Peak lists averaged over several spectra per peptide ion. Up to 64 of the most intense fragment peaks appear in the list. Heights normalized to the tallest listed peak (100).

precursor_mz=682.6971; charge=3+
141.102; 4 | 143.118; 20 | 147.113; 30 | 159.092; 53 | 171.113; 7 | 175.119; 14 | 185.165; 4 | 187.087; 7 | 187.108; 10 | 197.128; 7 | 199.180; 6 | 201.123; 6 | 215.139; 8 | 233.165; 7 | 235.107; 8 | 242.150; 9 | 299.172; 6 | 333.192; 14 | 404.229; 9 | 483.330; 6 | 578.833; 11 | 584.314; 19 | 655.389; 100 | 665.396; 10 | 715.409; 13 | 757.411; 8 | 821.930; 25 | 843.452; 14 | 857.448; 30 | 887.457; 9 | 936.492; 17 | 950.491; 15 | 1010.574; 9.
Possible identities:
  GIQALFVRRDEVEEAWK	fairly confident
Formula: C92H144N26O27
Calculated mass: 2045.0694 Da
Intensity explained: 46%
Cleavages seen: 7 of 16
Protein: Glucose-6-phosphate 1-dehydrogenase (zwf, P0AC53)
Peak labels: 143.118 -> a2 | 147.113 -> y1 | 159.092 -> imm(W) | 171.113 -> b2 | 242.150 -> int IQ | 299.172 -> b3 | 333.192 -> y2 | 404.229 -> y3 | 578.833 -> b10^2+ | 757.411 -> b13^2+ | 821.930 -> b14^2+ | 857.448 -> b15^2+ | 950.491 -> b16^2+

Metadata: Sample species: Escherichia coli. Fragmentation technique: HCD.